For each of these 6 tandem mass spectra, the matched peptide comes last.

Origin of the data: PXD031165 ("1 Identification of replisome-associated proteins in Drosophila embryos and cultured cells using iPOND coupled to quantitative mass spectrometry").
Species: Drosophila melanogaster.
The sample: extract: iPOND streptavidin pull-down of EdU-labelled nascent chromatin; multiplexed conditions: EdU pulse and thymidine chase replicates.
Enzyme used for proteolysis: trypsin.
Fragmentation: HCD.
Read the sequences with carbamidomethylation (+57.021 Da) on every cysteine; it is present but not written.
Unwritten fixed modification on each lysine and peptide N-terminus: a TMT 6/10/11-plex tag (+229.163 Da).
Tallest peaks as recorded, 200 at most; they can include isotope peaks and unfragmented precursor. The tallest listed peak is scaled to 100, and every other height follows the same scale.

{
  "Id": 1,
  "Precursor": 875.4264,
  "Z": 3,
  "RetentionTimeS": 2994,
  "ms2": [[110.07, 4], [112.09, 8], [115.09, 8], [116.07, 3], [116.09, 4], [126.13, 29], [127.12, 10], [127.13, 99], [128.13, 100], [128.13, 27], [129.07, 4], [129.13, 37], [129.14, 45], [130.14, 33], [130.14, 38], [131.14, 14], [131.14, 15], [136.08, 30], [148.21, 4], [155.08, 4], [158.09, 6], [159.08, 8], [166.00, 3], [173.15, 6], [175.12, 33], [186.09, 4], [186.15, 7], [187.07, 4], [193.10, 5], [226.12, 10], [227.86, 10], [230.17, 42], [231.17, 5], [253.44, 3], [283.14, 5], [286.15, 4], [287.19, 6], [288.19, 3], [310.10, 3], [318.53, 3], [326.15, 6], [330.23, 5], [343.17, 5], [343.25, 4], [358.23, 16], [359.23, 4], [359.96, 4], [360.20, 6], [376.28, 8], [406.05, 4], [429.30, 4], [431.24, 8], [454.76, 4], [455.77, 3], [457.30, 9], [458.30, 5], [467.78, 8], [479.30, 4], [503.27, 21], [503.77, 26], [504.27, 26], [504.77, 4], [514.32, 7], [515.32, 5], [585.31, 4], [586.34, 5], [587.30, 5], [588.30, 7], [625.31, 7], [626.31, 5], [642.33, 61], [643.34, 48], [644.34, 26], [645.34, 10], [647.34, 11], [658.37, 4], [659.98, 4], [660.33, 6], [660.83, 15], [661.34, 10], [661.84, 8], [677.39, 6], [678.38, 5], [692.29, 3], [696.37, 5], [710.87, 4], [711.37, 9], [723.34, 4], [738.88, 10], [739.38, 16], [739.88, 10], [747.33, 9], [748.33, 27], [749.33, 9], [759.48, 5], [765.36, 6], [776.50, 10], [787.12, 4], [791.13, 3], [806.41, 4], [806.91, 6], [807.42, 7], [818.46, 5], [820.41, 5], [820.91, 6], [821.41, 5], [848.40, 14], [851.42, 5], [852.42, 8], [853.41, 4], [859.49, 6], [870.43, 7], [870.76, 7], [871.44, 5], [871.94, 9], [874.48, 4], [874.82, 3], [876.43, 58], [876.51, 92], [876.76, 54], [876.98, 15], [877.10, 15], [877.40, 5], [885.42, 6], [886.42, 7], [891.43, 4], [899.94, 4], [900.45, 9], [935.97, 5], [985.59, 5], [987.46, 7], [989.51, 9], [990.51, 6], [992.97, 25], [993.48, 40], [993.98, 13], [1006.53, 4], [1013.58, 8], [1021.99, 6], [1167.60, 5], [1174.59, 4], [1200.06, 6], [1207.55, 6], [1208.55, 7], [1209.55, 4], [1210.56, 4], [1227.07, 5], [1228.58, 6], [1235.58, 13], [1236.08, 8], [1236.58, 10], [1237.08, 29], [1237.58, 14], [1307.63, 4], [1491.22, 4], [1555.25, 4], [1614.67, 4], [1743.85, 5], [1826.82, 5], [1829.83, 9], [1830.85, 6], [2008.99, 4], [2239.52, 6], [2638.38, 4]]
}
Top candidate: GAVGYRGDQGEVGYTGADGPQGQR
ID confidence: very strong
Other possibilities: none
Mass error: -0.2 ppm
Protein match: Viking, isoform A (vkg, Q9VMV5)
Order not shown by the fragments: R6-D8, Q9-E11, V12-T15, G16-D18, P20-Q21, G22-Q23
Explained peaks:
175.12  y1
360.20  y3
585.31  y5
642.33  y6
885.42  y9
287.19  b1
358.23  b2
457.30  b3
514.32  b4
677.39  b5
503.27  b8^2+
660.33  b11^2+
870.43  b15^2+
158.09  y1-NH3
286.15  y2-NH3
343.17  y3-NH3
625.31  y6-NH3
587.30  b10-NH3^2+
330.23  a2
429.30  a3
283.14  GPQ internal
112.09  imm. R-NH3
136.08  imm. Y
230.17  whole tag
126.13  tag reporter
127.12  tag reporter
127.13  tag reporter
128.13  tag reporter
128.13  tag reporter
129.13  tag reporter
129.14  tag reporter
130.14  tag reporter
130.14  tag reporter
131.14  tag reporter
131.14  tag reporter
231.17  whole tag 13C
359.23  b2 13C
458.30  b3 13C
503.77  b8^2+ 13C
504.27  b8^2+ 13C2
504.77  b8^2+ 13C3
515.32  b4 13C
626.31  y6-NH3 13C
643.34  y6 13C
644.34  y6 13C2
645.34  y6 13C3

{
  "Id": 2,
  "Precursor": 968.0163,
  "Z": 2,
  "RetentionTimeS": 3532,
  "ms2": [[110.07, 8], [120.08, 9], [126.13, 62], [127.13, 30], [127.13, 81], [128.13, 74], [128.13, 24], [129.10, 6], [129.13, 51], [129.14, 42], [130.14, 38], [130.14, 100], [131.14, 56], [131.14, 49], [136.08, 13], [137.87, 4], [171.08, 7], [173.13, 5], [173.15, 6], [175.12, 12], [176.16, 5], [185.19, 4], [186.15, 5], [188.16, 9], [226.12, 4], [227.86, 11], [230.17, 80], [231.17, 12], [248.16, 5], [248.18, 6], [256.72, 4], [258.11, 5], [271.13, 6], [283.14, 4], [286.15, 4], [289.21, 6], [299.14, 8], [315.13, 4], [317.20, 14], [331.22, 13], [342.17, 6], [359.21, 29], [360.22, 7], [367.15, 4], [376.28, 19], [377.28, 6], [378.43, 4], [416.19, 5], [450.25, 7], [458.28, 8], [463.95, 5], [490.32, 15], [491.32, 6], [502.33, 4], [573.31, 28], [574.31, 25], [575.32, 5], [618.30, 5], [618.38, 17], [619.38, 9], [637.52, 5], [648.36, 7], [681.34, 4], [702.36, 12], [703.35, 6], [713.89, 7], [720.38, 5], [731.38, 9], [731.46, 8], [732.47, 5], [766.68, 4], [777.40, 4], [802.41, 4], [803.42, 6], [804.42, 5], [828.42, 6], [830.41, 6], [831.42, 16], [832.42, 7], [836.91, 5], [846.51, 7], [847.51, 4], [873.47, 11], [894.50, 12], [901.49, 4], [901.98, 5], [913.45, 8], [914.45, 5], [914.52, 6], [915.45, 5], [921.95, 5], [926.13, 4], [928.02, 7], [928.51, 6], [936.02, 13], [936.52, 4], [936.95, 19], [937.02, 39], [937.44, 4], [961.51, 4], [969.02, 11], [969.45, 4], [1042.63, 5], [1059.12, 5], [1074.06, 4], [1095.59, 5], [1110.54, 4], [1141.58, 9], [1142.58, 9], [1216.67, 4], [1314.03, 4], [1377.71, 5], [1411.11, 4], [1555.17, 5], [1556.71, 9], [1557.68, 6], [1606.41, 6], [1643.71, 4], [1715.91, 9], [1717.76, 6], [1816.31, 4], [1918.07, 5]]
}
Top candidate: EVDEQM(+15.99)LNIQNK
ID confidence: very strong
Other possibilities: none
Mass error: -0.2 ppm
Order not shown by the fragments: M6-N8
Explained peaks:
376.28  y1
490.32  y2
618.38  y3
731.46  y4
359.21  b1
458.28  b2
573.31  b3
702.36  b4
830.41  b5
1216.67  y8-NH3
913.45  b6-CH4SO
331.22  a1
802.41  a5
936.02  precursor-CH4SO^2+
230.17  whole tag
126.13  tag reporter
127.13  tag reporter
127.13  tag reporter
128.13  tag reporter
128.13  tag reporter
129.13  tag reporter
129.14  tag reporter
130.14  tag reporter
130.14  tag reporter
131.14  tag reporter
131.14  tag reporter
231.17  whole tag 13C
360.22  b1 13C
377.28  y1 13C
491.32  y2 13C
619.38  y3 13C
703.35  b4 13C
732.47  y4 13C
914.45  b6-CH4SO 13C
915.45  b6-CH4SO 13C2
936.52  precursor-CH4SO^2+ 13C

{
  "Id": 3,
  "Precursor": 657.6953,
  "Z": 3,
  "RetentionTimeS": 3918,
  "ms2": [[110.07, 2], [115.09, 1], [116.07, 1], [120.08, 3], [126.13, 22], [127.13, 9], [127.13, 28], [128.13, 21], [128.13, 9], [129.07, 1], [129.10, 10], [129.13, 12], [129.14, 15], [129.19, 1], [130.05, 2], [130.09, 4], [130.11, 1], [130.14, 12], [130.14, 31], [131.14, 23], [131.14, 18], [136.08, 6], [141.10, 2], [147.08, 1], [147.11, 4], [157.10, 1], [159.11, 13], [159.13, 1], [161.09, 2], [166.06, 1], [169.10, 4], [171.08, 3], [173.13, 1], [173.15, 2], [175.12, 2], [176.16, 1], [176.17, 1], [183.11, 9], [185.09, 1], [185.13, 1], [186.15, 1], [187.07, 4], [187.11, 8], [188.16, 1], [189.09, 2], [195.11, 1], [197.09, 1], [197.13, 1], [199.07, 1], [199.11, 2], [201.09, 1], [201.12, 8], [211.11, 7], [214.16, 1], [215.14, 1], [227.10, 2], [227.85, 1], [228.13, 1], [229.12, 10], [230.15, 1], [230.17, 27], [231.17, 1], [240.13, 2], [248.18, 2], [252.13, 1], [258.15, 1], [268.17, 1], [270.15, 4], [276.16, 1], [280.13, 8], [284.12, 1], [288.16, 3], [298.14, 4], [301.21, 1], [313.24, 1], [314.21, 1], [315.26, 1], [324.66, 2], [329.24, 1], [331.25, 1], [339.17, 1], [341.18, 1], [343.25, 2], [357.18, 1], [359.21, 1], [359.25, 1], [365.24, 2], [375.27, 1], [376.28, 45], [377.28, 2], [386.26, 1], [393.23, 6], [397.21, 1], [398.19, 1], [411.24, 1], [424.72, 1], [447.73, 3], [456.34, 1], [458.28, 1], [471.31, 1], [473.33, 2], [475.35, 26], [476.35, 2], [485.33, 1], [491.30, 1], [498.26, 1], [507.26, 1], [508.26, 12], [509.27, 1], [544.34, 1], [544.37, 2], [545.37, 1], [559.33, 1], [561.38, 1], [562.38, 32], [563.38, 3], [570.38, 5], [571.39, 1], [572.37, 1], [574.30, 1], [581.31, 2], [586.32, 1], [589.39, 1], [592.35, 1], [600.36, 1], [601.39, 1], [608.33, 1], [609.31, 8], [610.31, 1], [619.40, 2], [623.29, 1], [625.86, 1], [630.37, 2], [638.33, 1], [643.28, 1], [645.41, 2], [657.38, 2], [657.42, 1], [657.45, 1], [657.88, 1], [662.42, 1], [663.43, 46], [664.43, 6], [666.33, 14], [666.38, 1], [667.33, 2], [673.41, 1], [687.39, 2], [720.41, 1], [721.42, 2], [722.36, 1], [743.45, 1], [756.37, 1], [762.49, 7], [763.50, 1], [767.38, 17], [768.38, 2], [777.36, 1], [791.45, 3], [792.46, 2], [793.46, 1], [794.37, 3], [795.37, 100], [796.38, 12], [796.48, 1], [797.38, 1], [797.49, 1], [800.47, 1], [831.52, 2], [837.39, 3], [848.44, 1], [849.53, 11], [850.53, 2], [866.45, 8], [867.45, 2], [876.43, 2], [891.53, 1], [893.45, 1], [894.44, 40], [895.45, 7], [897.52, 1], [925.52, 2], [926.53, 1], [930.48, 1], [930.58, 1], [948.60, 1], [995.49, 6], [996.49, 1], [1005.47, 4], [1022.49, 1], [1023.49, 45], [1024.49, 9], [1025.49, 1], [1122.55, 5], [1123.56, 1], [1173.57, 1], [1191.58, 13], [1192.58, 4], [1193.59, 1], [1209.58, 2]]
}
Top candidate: YDTGEVEVSVTSVK
ID confidence: very strong
Other possibilities: none
Mass error: +1.4 ppm
Protein match: Aspartyl-tRNA synthetase, mitochondrial, isoform D (AspRS-m, M9PDL2)
Order not shown by the fragments: none
Explained peaks:
376.28  y1
475.35  y2
562.38  y3
663.43  y4
762.49  y5
849.53  y6
948.60  y7
393.23  b1
508.26  b2
609.31  b3
666.33  b4
795.37  b5
894.44  b6
1023.49  b7
1122.55  b8
1209.58  b9
359.25  y1-NH3
544.37  y3-H2O
645.41  y4-H2O
831.52  y6-H2O
930.58  y7-H2O
777.36  b5-H2O
876.43  b6-H2O
1005.47  b7-H2O
1191.58  b9-H2O
365.24  a1
581.31  a3
638.33  a4
767.38  a5
866.45  a6
995.49  a7
159.11  VS-CO internal
161.09  TS-CO internal
169.10  VS-H2O internal
171.08  TS-H2O internal
173.13  VT-CO internal
183.11  VT-H2O internal
187.07  GE internal
187.11  VS internal
189.09  TS internal
201.12  VT internal
211.11  EV-H2O internal
229.12  EV internal
270.15  SVT-H2O internal
288.16  SVT internal
136.08  imm. Y
230.17  whole tag
126.13  tag reporter
127.13  tag reporter
127.13  tag reporter
128.13  tag reporter
128.13  tag reporter
129.13  tag reporter
129.14  tag reporter
130.14  tag reporter
130.14  tag reporter
131.14  tag reporter
131.14  tag reporter
231.17  whole tag 13C
377.28  y1 13C
476.35  y2 13C
509.27  b2 13C
545.37  y3-H2O 13C
563.38  y3 13C
610.31  b3 13C
664.43  y4 13C
667.33  b4 13C
763.50  y5 13C
768.38  a5 13C
796.38  b5 13C
797.38  b5 13C2
850.53  y6 13C
867.45  a6 13C
895.45  b6 13C
996.49  a7 13C
1024.49  b7 13C
1025.49  b7 13C2
1123.56  b8 13C
1192.58  b9-H2O 13C
1193.59  b9-H2O 13C2

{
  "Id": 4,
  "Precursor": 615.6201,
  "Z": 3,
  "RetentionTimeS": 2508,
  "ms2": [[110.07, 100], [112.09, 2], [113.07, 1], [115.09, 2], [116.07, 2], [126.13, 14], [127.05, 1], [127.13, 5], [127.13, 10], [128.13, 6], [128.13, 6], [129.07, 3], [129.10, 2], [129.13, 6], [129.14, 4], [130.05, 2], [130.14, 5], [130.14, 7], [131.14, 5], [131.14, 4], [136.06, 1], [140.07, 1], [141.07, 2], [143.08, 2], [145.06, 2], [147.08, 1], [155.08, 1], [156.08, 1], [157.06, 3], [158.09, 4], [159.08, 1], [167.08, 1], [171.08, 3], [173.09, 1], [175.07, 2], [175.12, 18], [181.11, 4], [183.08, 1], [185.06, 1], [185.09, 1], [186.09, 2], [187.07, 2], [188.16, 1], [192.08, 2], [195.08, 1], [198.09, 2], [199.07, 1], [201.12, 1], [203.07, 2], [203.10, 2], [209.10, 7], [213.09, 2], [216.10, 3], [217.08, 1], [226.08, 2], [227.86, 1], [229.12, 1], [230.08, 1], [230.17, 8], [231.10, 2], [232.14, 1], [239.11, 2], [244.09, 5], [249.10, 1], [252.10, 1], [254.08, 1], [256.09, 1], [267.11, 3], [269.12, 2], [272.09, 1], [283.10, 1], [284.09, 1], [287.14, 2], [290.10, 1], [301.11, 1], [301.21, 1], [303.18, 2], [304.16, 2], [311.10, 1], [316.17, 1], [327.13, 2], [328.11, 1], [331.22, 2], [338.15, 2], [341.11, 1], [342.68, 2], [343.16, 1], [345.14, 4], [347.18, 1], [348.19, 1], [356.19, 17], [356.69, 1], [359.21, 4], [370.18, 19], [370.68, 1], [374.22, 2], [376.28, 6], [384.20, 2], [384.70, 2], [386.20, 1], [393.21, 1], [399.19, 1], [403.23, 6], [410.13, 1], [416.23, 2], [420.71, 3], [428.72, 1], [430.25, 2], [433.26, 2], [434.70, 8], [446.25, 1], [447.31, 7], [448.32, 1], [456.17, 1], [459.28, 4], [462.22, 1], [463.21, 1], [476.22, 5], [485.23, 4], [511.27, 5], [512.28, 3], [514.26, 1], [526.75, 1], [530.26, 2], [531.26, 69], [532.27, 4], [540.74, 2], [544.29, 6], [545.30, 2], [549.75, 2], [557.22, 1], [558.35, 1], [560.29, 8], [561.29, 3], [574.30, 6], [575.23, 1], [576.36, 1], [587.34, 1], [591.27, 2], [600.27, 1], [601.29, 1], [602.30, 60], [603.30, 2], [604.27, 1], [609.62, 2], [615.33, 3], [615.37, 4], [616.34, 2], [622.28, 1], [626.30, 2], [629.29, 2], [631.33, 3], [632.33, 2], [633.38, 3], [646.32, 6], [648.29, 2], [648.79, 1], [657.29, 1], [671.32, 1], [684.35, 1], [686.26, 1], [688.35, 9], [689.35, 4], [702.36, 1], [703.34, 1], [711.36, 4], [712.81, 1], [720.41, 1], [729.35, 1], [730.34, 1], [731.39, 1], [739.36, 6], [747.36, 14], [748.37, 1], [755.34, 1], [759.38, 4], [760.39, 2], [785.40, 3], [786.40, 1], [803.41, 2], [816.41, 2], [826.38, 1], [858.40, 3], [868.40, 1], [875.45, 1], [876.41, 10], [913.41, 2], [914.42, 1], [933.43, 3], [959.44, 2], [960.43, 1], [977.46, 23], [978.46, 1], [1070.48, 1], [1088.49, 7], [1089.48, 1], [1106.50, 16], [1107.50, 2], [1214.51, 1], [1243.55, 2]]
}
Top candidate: EGDAHETETNEVER
ID confidence: very strong
Other possibilities: none
Mass error: -0.1 ppm
Order not shown by the fragments: none
Explained peaks:
175.12  y1
304.16  y2
403.23  y3
646.32  y5
747.36  y6
876.41  y7
977.46  y8
1106.50  y9
1243.55  y10
622.28  y10^2+
359.21  b1
416.23  b2
531.26  b3
602.30  b4
739.36  b5
370.18  b5^2+
868.40  b6
434.70  b6^2+
485.23  b7^2+
549.75  b8^2+
600.27  b9^2+
657.29  b10^2+
158.09  y1-NH3
287.14  y2-NH3
386.20  y3-NH3
514.26  y4-H2O
629.29  y5-NH3
729.35  y6-H2O
730.34  y6-NH3
858.40  y7-H2O
959.44  y8-H2O
960.43  y8-NH3
1088.49  y9-H2O
476.22  b7-H2O^2+
540.74  b8-H2O^2+
591.27  b9-H2O^2+
648.29  b10-H2O^2+
712.81  b11-H2O^2+
331.22  a1
574.30  a4
711.36  a5
609.62  precursor-H2O^3+
159.08  DA-CO internal
181.11  AH-CO internal
187.07  DA internal
198.09  TN-H2O internal
201.12  EV-CO internal
203.10  ET-CO internal
209.10  AH internal
213.09  ET-H2O internal
216.10  TN internal
226.08  NE-H2O internal
229.12  EV internal
231.10  ET internal
239.11  HE-CO internal
244.09  NE internal
249.10  HE-H2O internal
267.11  HE internal
327.13  ETN-H2O internal
338.15  AHE internal
343.16  NEV internal
345.14  ETN internal
110.07  imm. H
112.09  imm. R-NH3
230.17  whole tag
126.13  tag reporter
127.13  tag reporter
127.13  tag reporter
128.13  tag reporter
128.13  tag reporter
129.13  tag reporter
129.14  tag reporter
130.14  tag reporter
130.14  tag reporter
131.14  tag reporter
131.14  tag reporter
370.68  b5^2+ 13C
532.27  b3 13C
603.30  b4 13C
648.79  b10-H2O^2+ 13C
748.37  y6 13C
978.46  y8 13C
1089.48  y9-H2O 13C
1107.50  y9 13C

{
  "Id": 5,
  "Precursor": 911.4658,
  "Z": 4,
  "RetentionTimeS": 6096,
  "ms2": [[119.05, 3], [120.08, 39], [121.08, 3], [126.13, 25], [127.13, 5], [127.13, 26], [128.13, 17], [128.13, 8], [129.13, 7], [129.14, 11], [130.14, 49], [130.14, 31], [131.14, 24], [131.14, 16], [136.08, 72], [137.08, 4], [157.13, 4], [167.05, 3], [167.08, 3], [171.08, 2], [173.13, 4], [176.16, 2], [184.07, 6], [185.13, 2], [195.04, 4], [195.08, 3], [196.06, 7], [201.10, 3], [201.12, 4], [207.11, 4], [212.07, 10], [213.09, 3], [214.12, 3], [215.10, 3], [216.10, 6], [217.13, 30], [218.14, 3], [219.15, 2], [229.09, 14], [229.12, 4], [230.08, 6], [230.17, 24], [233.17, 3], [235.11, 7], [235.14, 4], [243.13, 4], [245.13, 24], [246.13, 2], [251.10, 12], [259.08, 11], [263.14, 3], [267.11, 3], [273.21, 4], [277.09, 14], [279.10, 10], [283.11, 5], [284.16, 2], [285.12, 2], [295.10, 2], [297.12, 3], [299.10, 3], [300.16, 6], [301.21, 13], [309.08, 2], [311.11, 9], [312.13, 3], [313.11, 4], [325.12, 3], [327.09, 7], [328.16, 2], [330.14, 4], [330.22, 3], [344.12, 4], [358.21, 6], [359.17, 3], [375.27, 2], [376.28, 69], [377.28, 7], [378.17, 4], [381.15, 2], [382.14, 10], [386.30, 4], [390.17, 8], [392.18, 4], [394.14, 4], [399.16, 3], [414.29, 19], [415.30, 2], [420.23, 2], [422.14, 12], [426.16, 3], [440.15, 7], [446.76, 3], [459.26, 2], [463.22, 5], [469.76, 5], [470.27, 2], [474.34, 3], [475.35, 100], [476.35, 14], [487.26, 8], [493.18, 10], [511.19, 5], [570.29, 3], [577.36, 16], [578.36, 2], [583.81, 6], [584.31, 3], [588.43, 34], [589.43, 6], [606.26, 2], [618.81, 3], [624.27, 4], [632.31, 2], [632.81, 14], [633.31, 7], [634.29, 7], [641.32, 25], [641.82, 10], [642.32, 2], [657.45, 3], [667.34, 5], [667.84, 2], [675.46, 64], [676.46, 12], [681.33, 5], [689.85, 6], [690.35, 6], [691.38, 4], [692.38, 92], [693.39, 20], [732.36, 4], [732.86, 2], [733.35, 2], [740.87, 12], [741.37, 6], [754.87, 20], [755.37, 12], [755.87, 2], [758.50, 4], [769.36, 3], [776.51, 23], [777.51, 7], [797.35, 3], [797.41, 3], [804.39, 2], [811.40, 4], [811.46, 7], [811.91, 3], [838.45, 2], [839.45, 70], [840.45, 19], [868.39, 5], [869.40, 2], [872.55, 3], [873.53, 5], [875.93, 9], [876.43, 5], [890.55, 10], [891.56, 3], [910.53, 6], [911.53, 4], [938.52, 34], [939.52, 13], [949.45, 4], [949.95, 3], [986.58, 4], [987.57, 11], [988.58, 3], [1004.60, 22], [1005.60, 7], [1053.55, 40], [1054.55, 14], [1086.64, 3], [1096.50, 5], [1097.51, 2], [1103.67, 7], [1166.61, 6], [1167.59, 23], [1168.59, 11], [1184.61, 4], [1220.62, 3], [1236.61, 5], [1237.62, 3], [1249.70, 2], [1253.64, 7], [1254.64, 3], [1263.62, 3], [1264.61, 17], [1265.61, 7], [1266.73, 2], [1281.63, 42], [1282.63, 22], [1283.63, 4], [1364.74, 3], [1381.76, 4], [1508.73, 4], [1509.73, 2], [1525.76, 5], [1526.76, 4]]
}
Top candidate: ALYDFVDNNPFIEM(+15.99)YAIDYVNNTSIVK
ID confidence: very strong
Other possibilities: none
Mass error: -0.8 ppm
Protein match: GM14349p (anon-WO0153538.36, Q9VAC1)
Order not shown by the fragments: P10-F11, I12-I17
Explained peaks:
376.28  y1
475.35  y2
588.43  y3
675.46  y4
776.51  y5
890.55  y6
1004.60  y7
1103.67  y8
1266.73  y9
1381.76  y10
691.38  y10^2+
301.21  b1
414.29  b2
577.36  b3
692.38  b4
839.45  b5
938.52  b6
1053.55  b7
1167.59  b8
1281.63  b9
1525.76  b11
657.45  y4-H2O
758.50  y5-H2O
872.55  y6-H2O
873.53  y6-NH3
986.58  y7-H2O
987.57  y7-NH3
1086.64  y8-NH3
1249.70  y9-NH3
1364.74  y10-NH3
1263.62  b9-H2O
1264.61  b9-NH3
1508.73  b11-NH3
273.21  a1
386.30  a2
811.46  a5
910.53  a6
1253.64  a9
157.13  AI-CO internal
173.13  SI-CO internal
185.13  AI internal
201.10  NN-CO internal
201.12  SI internal
207.11  YA-CO internal
214.12  VN internal
215.10  VD internal
216.10  NT internal
217.13  PF-CO internal
229.09  NN internal
229.12  ID internal
230.08  DN internal
235.11  YA internal
235.14  YV-CO internal
243.13  IE internal
245.13  PF internal
251.10  YD-CO internal
259.08  EM(+15.99)-H2O internal
263.14  YV internal
277.09  EM(+15.99) internal
279.10  YD internal
283.11  M(+15.99)Y-CO internal
300.16  AID internal
311.11  M(+15.99)Y internal
312.13  NNT-H2O internal
328.16  VNN internal
330.14  NNT internal
344.12  DNN internal
358.21  PFI internal
359.17  NPF internal
378.17  DYV internal
382.14  M(+15.99)YA internal
390.17  IEM(+15.99) internal
392.18  LYD internal
422.14  EM(+15.99)Y-H2O internal
426.16  YDF internal
440.15  EM(+15.99)Y internal
463.22  YAID internal
487.26  PFIE internal
511.19  EM(+15.99)YA internal
634.29  PFIEM(+15.99) internal
797.35  PFIEM(+15.99)Y internal
120.08  imm. F
136.08  imm. Y
230.17  whole tag
126.13  tag reporter
127.13  tag reporter
127.13  tag reporter
128.13  tag reporter
128.13  tag reporter
129.13  tag reporter
129.14  tag reporter
130.14  tag reporter
130.14  tag reporter
131.14  tag reporter
131.14  tag reporter
121.08  imm. F 13C
137.08  imm. Y 13C
218.14  PF-CO internal 13C
246.13  PF internal 13C
377.28  y1 13C
415.30  b2 13C
476.35  y2 13C
578.36  b3 13C
589.43  y3 13C
676.46  y4 13C
693.39  b4 13C
777.51  y5 13C
840.45  b5 13C
891.56  y6 13C
911.53  a6 13C
939.52  b6 13C
988.58  y7-NH3 13C
1005.60  y7 13C
1054.55  b7 13C
1168.59  b8 13C
1254.64  a9 13C
1265.61  b9-NH3 13C
1282.63  b9 13C
1283.63  b9 13C2
1509.73  b11-NH3 13C
1526.76  b11 13C

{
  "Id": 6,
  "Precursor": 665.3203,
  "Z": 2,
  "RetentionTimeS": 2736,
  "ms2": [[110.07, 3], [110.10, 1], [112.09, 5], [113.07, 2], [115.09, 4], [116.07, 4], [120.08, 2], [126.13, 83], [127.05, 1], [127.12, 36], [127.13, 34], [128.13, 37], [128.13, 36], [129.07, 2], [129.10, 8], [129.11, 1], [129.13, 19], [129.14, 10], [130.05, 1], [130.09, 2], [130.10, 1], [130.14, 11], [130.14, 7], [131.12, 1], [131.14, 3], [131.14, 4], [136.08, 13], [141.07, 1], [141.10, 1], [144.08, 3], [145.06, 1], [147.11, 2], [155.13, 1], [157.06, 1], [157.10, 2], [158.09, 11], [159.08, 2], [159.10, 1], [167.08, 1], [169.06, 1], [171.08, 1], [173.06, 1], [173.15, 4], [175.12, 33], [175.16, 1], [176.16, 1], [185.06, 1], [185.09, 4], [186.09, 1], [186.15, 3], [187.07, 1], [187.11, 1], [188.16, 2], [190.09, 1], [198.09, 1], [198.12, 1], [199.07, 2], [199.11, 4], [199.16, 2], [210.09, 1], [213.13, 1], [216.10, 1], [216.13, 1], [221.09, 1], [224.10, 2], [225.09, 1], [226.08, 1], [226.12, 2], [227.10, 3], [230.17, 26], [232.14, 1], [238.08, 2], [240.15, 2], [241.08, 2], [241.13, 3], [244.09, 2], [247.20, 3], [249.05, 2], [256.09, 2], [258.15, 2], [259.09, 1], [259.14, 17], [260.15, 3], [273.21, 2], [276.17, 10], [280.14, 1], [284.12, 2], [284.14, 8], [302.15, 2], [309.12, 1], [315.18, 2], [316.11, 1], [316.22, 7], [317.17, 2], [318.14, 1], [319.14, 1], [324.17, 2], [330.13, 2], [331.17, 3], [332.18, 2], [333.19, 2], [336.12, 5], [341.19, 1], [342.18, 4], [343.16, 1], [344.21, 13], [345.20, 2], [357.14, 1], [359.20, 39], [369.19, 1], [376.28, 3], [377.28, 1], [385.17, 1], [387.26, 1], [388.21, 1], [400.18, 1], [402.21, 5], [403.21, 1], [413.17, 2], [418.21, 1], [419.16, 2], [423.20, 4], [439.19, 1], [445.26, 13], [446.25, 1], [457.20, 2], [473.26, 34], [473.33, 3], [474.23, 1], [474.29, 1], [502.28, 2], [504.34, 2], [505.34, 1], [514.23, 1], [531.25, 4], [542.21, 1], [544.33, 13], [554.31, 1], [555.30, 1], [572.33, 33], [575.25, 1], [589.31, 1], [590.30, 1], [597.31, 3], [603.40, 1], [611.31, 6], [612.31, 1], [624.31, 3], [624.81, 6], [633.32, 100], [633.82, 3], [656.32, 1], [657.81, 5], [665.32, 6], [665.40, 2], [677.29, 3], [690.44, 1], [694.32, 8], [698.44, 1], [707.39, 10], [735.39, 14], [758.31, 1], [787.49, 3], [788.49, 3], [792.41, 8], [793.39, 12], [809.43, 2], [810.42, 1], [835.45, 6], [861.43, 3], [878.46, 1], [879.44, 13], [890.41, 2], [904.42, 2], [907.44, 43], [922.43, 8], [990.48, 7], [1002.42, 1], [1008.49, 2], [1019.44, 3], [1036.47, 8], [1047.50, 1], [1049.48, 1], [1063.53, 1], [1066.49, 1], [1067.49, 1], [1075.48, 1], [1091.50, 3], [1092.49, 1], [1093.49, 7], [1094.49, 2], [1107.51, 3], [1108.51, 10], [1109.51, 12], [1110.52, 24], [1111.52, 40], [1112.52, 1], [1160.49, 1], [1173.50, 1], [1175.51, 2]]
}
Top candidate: NEVYGDM(+15.99)TR
ID confidence: very strong
Other possibilities: none
Mass error: +2.0 ppm
Protein match: Replication protein A 70 kDa DNA-binding subunit (RPA1, Q24492)
Order not shown by the fragments: none
Explained peaks:
175.12  y1
276.17  y2
423.20  y3
758.31  y6
344.21  b1
473.26  b2
572.33  b3
735.39  b4
792.41  b5
907.44  b6
158.09  y1-NH3
259.14  y2-NH3
359.20  y3-CH4SO
474.23  y4-CH4SO
531.25  y5-CH4SO
694.32  y6-CH4SO
793.39  y7-CH4SO
922.43  y8-CH4SO
554.31  b3-H2O
555.30  b3-NH3
890.41  b6-NH3
990.48  b7-CH4SO
1036.47  b7-H2O
316.22  a1
445.26  a2
544.33  a3
707.39  a4
879.44  a6
633.32  precursor-CH4SO^2+
656.32  precursor-H2O^2+
665.32  precursor^2+
336.12  YGD internal
112.09  imm. R-NH3
129.11  imm. R
136.08  imm. Y
230.17  whole tag
126.13  tag reporter
127.12  tag reporter
127.13  tag reporter
128.13  tag reporter
128.13  tag reporter
129.13  tag reporter
129.14  tag reporter
130.14  tag reporter
130.14  tag reporter
131.14  tag reporter
131.14  tag reporter
633.82  precursor-CH4SO^2+ 13C